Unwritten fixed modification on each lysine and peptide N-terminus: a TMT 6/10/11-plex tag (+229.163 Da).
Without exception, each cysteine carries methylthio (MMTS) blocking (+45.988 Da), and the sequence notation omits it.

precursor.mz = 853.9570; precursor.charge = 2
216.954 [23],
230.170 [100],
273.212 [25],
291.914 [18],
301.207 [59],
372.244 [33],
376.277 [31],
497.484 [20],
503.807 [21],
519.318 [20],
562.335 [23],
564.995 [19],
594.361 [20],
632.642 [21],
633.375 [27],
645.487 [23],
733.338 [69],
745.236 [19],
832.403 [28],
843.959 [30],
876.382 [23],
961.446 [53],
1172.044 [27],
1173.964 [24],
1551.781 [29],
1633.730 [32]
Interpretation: AAMDDVEIAGEK, very strong
Modifications: only the fixed ones | Chemical formula: C67[13C]8H125N15[15N]2O25S | Error: +1.9 ppm | Bond coverage: 8 of 11 | Observed mass: 1705.899 Da
Fragment annotation:
230.170 intact tag
273.212 a1
301.207 b1
372.244 b2
376.277 y1
562.335 y3
633.375 y4
733.338 b5
832.403 b6
961.446 b7

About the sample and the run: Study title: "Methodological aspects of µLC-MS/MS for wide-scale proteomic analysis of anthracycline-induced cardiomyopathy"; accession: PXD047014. Sample source (organism): Oryctolagus cuniculus. Sample conditions: strain: New Zealand White; material: left ventricular myocardium; tmt channels: daunorubicin-treated and saline control, 3 animals each. The proteins underwent trypsin digestion. Instrument: Q Exactive; fragmentation: HCD.